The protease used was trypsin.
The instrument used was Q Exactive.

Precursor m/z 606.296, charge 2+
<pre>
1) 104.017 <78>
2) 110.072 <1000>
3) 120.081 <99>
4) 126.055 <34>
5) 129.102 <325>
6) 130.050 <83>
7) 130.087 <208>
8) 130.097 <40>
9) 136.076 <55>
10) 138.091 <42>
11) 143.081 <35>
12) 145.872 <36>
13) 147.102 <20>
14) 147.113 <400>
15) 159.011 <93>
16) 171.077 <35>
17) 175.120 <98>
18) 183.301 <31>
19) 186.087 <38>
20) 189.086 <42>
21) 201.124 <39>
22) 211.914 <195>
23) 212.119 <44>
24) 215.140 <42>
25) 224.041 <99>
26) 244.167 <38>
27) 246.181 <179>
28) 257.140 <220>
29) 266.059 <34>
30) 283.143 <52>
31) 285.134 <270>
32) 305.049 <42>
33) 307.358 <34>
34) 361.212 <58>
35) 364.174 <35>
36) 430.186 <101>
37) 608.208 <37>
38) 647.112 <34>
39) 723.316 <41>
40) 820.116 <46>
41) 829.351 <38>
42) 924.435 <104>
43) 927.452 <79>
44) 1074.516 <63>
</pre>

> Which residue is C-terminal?
K, lysine.

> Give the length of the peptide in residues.
The peptide has 9 residues.

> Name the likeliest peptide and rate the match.
HFYFQQDVK
Assignment confidence: very high

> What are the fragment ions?
147.113: y1
246.181: y2
361.212: y3
927.452: y7
1074.516: y8
285.134: b2
723.316: b5
129.102: y1-H2O
130.087: y1-NH3
430.186: b3-H2O
257.140: a2
110.072: H immonium
120.081: F immonium
136.076: Y immonium

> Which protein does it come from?
Sulfur carrier protein FdhD (fdhD, P39756), residues 112 to 120.

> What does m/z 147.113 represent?
Peak m/z 147.113 -> y1: the last residue (K), charge 1+.

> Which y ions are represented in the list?
y1, y2, y3, y7 and y8.

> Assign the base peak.
The ion at m/z 110.072 is H immonium, corresponding to the immonium ion of histidine.